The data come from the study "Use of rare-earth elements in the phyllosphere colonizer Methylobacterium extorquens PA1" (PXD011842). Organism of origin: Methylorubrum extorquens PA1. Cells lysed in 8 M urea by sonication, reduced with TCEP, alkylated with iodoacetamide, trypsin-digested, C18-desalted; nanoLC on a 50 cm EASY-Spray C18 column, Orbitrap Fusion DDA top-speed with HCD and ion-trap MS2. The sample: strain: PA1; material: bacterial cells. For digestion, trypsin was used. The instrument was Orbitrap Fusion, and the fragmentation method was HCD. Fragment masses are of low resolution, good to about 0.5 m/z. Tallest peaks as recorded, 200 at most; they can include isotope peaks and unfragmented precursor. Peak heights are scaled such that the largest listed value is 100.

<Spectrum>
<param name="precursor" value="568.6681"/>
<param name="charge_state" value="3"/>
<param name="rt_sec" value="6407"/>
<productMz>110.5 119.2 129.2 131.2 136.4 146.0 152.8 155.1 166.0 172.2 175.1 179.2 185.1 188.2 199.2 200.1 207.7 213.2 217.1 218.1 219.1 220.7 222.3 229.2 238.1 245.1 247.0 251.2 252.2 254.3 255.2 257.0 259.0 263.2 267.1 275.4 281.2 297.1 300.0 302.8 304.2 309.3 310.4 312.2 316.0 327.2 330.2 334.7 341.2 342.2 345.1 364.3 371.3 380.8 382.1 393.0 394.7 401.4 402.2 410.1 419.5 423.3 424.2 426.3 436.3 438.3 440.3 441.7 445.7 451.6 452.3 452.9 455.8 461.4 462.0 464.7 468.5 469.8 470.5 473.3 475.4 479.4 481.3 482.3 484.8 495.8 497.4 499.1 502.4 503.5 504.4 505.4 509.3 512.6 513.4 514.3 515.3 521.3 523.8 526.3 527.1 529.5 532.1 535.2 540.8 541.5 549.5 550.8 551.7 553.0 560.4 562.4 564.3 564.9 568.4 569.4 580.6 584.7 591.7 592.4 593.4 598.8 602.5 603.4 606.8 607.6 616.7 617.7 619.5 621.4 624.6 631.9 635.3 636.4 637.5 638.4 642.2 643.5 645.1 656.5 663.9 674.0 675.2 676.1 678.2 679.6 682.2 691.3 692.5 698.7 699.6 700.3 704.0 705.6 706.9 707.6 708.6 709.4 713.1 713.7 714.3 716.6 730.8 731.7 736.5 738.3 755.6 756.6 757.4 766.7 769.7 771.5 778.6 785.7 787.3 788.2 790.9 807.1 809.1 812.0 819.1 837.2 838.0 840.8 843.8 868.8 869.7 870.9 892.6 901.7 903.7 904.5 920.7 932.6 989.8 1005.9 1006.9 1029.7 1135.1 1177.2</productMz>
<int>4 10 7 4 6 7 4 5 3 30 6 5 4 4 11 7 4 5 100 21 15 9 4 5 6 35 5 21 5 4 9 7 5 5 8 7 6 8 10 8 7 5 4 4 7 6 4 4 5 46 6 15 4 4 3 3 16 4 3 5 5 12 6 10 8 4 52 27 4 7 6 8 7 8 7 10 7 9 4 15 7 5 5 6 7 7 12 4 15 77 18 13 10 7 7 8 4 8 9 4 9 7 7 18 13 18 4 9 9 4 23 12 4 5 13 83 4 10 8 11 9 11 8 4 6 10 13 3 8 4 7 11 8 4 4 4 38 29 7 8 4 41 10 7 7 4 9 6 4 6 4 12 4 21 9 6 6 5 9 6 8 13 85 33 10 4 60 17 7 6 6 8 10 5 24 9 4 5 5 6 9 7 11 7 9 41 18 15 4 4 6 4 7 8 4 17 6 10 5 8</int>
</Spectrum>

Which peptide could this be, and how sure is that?
MLLDLLHLLTTPAPR
Match confidence: confident

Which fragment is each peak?
440.3 [y4], 541.5 [y5], 642.2 [y6], 755.6 [y7], 868.8 [y8], 1005.9 [y9], 503.5 [y9(2+)], 616.7 [y11(2+)], 674.0 [y12(2+)], 730.8 [y13(2+)], 787.3 [y14(2+)], 245.1 [b2], 473.3 [b4], 217.1 [a2], 756.6 [y7 M+1], 869.7 [y8 M+1], 1006.9 [y9 M+1]

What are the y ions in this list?
y4, y5, y6, y7, y8, y9, y11, y12, y13 and y14.